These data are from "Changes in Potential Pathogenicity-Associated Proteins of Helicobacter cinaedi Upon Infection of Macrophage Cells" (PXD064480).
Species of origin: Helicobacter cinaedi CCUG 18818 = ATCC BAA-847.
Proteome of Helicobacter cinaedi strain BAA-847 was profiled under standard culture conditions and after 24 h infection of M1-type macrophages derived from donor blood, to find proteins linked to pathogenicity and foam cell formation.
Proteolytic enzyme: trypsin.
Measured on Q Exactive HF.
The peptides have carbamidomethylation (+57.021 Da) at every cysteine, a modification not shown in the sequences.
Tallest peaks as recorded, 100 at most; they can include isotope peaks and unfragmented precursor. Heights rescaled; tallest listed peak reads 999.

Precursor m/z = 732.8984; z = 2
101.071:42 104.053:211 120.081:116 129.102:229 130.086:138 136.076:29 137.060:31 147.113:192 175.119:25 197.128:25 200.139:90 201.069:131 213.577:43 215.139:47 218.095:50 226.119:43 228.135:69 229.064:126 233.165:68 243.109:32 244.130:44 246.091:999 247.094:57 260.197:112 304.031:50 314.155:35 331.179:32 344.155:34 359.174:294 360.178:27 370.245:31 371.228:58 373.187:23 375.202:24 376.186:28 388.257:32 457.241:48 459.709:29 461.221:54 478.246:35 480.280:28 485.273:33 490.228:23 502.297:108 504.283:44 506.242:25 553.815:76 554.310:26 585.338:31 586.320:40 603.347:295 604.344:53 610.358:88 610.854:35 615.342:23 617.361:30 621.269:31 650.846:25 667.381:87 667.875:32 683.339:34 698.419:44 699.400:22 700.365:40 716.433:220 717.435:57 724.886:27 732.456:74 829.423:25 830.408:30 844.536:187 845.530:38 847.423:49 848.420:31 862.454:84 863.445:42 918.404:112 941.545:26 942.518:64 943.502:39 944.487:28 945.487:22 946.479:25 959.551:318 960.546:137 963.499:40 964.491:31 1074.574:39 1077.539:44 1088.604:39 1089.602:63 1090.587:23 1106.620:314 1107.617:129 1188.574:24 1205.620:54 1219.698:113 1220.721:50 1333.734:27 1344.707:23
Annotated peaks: 101.071 -> immonium Q, 104.053 -> immonium M, 120.081 -> immonium F, 129.102 -> y1-H2O, 130.086 -> y1-NH3, 147.113 -> y1, 197.128 -> internal LT-H2O, 200.139 -> internal NL-CO, 215.139 -> internal LT, 218.095 -> a2, 228.135 -> internal NL, 229.064 -> b2-NH3, 243.109 -> internal NQ, 244.130 -> internal DK, 246.091 -> b2, 247.094 -> b2 M+1, 260.197 -> y2, 331.179 -> a3, 344.155 -> internal TNQ, 359.174 -> b3, 360.178 -> b3 M+1, 370.245 -> y3-H2O, 371.228 -> y3-NH3, 375.202 -> internal NLF, 376.186 -> internal LFD, 388.257 -> y3, 457.241 -> internal LTNQ, 478.246 -> a4, 480.280 -> y8++, 485.273 -> y4-NH3, 490.228 -> internal NLFD, 502.297 -> y4, 504.283 -> internal LFDK, 506.242 -> b4, 553.815 -> y9++, 585.338 -> y5-H2O, 586.320 -> y5-NH3, 603.347 -> y5, 610.358 -> y10++, 610.854 -> y10++ M+1, 621.269 -> b5, 650.846 -> b11-H2O++, 667.381 -> y11++, 698.419 -> y6-H2O, 699.400 -> y6-NH3, 716.433 -> y6, 717.435 -> y6 M+1, 844.536 -> y7, 862.454 -> b7, 941.545 -> y8-H2O, 942.518 -> y8-NH3, 946.479 -> b8-NH3, 959.551 -> y8, 960.546 -> y8 M+1, 963.499 -> b8, 1077.539 -> b9, 1088.604 -> y9-H2O, 1089.602 -> y9-NH3, 1106.620 -> y9, 1107.617 -> y9 M+1, 1188.574 -> b10-NH3, 1219.698 -> y10, 1333.734 -> y11
Proposed peptide: MNLFDKLTNQLK
How sure: 0.99
Modified residues: none
Elemental formula: C65H109N17O19S
Calculated mass: 1463.7806 Da
Mass error: +1.1 ppm
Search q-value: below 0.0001
Source protein: Chaperone protein ClpB (clpA, A0AAI8MLV8)
Protein's organism: Helicobacter cinaedi
Neutral mass: 1463.782 Da
Stretches of unproven order: none